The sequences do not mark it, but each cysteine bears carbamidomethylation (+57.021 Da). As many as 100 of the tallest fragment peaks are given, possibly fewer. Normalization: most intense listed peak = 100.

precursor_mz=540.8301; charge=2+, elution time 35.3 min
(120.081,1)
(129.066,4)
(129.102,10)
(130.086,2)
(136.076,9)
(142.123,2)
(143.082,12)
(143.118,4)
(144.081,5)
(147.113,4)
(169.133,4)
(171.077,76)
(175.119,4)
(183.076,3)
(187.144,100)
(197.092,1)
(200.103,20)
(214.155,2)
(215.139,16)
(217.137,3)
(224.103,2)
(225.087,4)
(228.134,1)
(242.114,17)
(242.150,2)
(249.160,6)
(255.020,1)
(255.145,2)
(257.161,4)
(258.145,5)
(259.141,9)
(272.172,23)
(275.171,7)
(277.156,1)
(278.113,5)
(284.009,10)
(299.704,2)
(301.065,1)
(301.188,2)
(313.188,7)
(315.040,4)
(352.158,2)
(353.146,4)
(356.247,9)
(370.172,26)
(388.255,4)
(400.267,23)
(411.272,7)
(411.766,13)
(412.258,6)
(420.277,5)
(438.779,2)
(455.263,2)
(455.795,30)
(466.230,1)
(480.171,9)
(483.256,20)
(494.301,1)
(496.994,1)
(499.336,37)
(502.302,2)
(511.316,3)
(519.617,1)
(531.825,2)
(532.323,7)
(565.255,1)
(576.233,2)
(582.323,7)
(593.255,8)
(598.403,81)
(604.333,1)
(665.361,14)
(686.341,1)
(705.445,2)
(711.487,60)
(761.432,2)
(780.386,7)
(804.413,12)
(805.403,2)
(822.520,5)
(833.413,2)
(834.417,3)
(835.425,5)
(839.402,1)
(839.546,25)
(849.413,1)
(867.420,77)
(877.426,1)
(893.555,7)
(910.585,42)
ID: [+42.0106]-QAQIVVKPR
P(correct): 0.99
Lower-ranked matches: none in contention
PTMs: acetylation on the N-terminus | Share of listed intensity explained: 59% | Backbone bonds with an ion: 8 of 8 | Source protein: Coiled-coil domain-containing protein 43 (CCDC43, Q96MW1) | Position in protein: 110-118 | Precursor neutral mass: 1079.646 Da
Peak assignments:
mz,ion
175.119,y1
272.172,y2
400.267,y3
499.336,y4
598.403,y5
299.704,y5++
711.487,y6
356.247,y6++
839.546,y7
420.277,y7++
910.585,y8
455.795,y8++
171.077,b1
242.114,b2
370.172,b3
483.256,b4
582.323,b5
255.145,y2-NH3
822.520,y7-NH3
411.766,y7-NH3++
893.555,y8-NH3
224.103,b2-H2O
225.087,b2-NH3
352.158,b3-H2O
353.146,b3-NH3
466.230,b4-NH3
143.082,a1
455.263,a4
531.825,precursor-H2O++
200.103,int AQ
214.155,int QI-CO
242.150,int QI
313.188,int AQI
412.258,int AQIV

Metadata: organism=Homo sapiens. Protein digestion was performed with trypsin. Fragmentation by HCD.